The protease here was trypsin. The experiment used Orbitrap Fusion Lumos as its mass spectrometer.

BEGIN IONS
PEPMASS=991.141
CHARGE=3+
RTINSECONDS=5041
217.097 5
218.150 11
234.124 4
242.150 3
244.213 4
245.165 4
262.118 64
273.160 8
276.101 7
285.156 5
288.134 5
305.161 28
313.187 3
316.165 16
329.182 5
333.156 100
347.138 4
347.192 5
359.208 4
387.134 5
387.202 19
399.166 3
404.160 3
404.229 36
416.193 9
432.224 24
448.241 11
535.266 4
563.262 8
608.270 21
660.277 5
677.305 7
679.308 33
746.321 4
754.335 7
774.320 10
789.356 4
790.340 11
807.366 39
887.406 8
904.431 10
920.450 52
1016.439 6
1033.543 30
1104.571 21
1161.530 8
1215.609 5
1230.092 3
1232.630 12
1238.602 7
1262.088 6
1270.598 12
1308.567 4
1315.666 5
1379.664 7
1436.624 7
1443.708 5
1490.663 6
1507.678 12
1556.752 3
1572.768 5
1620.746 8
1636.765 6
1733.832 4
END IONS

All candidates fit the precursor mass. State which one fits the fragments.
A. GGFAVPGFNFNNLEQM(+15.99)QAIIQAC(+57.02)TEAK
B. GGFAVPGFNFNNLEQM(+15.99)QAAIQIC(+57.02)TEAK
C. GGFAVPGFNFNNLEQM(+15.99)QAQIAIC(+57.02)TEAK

A, that is, GGFAVPGFNFNNLEQM(+15.99)QAIIQAC(+57.02)TEAK. Matched b and y ions: 16 for A, 13 for B and 13 for C.

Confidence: confident
Peak labels: 218.150 y2, 234.124 a3, 242.150 int. IQ, 262.118 b3, 276.101 int. QM(+15.99), 305.161 a4, 313.187 int. QAI, 329.182 y3-H2O, 333.156 b4, 347.138 int. M(+15.99)QA, 347.192 y3, 404.160 int. QM(+15.99)Q, 404.229 a5, 416.193 int. PGFN, 432.224 b5, 448.241 y4, 563.262 int. PGFNF, 608.270 y5, 677.305 int. PGFNFN, 679.308 y6, 789.356 y7-H2O, 790.340 y7-NH3, 807.366 y7, 920.450 y8, 1033.543 y9, 1104.571 y10, 1215.609 y11-NH3, 1232.630 y11, 1238.602 y22-CH4SO 2+, 1262.088 y22-NH3 2+, 1270.598 y22 2+, 1315.666 y12-CH4SO, 1379.664 y12, 1572.768 y14-CH4SO, 1636.765 y14